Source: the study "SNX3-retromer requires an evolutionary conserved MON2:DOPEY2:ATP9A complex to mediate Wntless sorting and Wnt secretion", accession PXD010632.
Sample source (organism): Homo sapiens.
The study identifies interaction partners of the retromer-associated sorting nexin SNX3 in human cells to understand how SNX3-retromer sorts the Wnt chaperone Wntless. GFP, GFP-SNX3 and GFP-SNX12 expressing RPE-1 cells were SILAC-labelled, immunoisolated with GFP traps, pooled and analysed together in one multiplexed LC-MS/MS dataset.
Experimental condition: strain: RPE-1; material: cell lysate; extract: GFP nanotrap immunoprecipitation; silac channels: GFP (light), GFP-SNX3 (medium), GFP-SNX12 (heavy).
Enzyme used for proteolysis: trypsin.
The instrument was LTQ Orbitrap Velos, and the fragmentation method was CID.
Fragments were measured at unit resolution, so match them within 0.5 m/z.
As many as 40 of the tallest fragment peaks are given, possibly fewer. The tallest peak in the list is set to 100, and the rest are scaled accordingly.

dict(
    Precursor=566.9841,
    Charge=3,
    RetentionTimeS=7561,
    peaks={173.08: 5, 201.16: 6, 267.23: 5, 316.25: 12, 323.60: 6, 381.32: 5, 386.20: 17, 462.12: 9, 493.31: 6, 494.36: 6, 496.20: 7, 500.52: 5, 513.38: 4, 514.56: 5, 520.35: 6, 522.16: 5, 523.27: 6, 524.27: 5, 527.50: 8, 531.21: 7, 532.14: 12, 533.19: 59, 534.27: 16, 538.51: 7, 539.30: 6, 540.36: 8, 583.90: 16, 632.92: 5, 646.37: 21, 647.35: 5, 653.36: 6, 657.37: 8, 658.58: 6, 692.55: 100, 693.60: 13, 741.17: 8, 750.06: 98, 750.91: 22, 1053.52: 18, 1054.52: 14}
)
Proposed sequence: SLDPFK[+8.0142]PFIIFSNR[+10.0083] [high]
Precursor error: +2.6 ppm | Explained intensity: 74% | Bond coverage: 5 of 13 | Species: Homo sapiens | Neutral mass: 1697.930 Da
Interpreted peaks:
a(2)	173.08
b(2)	201.16
y(4)²⁺	267.23
b(3)	316.25
y(5)²⁺	323.60
y(3)	386.20
y(8)-H2O²⁺	493.31
b(9)²⁺	527.50
y(13)-H2O³⁺ or a(5)	532.14
y(4)	533.19
y(4) isotope	534.27
b(10)²⁺	583.90
y(5)	646.37
y(5) isotope	647.35
b(11)²⁺	657.37
y(11)²⁺	692.55
y(12)²⁺	750.06
b(9)	1053.52
b(9) isotope	1054.52